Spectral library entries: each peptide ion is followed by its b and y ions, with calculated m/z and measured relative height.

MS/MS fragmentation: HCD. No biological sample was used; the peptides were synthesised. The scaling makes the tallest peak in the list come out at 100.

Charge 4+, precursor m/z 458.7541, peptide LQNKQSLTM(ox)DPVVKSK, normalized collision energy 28
329.218	100 "y6++"
461.308	61 "y4"
510.773	56 "y9++"
657.429	47 "y6"
530.956	44 "y14+++"
242.150	31 "b2"
588.290	28 "b10++"
610.831	25 "y11++"
234.145	19 "y2"
362.240	19 "y3"
460.250	19 "y8++"
573.642	17 "y15+++"
772.456	17 "y7"
450.243	14 "y12+++"
560.377	14 "y5"
567.315	11 "y10++"
699.378	11 "b6"
562.635	8 "b15+++"
674.861	8 "y12++"
147.113	6 "y1"
340.851	6 "y9+++"
350.193	6 "b6++"
386.732	6 "y7++"
457.259	6 "b8++"
484.288	6 "b4"
530.776	6 "b9++"
612.346	6 "b5"
919.492	6 "y8"
356.193	3 "b3"
492.941	3 "y13+++"
812.462	3 "b7"

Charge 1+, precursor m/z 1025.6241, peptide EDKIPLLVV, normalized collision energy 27
540.376	100 "y5"
908.545	42 "b8"
809.477	34 "b7"
486.256	30 "b4"
696.393	16 "b6"
373.172	9 "b3"
653.460	6 "y6"
781.555	4 "y7"

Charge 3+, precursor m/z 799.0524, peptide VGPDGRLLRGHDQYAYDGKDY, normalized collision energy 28
957.466	100 "b17++"
985.977	82 "b18++"
637.342	64 "b12++"
899.953	64 "b16++"
818.421	45 "b15++"
482.225	23 "y4"
1050.025	23 "b19++"
597.251	18 "y5"
297.108	14 "y2"
782.903	14 "b14++"
182.081	9 "y1"
416.180	9 "y7++"
425.203	9 "y3"
579.828	9 "b11++"
701.371	9 "b13++"
760.315	5 "y6"
985.479	5 "y16++"
1013.990	5 "y17++"

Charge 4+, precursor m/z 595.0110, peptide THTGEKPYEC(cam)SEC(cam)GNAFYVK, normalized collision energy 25
710.296	100 "b12++"
798.414	70 "y7"
556.313	68 "y4"
627.350	67 "y5"
645.775	55 "b11++"
602.259	52 "b10++"
958.445	45 "y8"
409.245	38 "y3"
741.393	37 "y6"
239.114	36 "b2"
479.726	28 "y8++"
711.288	27 "b18+++"
147.113	26 "y1"
607.910	25 "b16+++"
818.822	24 "b14++"
246.181	22 "y2"
875.843	20 "b15++"
790.311	19 "b13++"
911.362	16 "b16++"
522.243	14 "b9++"
526.226	12 "b5"
473.866	10 "b12+++"
340.162	7 "b3"
314.179	5 "y5++"
457.722	5 "b8++"
984.896	5 "b17++"
654.321	4 "b6"
371.200	3 "y6++"
584.231	3 "b15+++"
278.660	2 "y4++"
327.664	2 "b6++"
348.498	2 "b9+++"
399.711	2 "y7++"
914.437	2 "b8"
1043.479	2 "b9"
1066.428	2 "b18++"
1087.488	2 "y9"
1419.584	2 "b12"
430.852	1 "b11+++"
1203.510	1 "b10"

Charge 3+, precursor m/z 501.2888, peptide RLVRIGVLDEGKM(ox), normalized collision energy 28
668.907	100 "b12++"
166.053	78 "y1"
511.827	67 "b9++"
576.348	33 "b10++"
604.859	33 "b11++"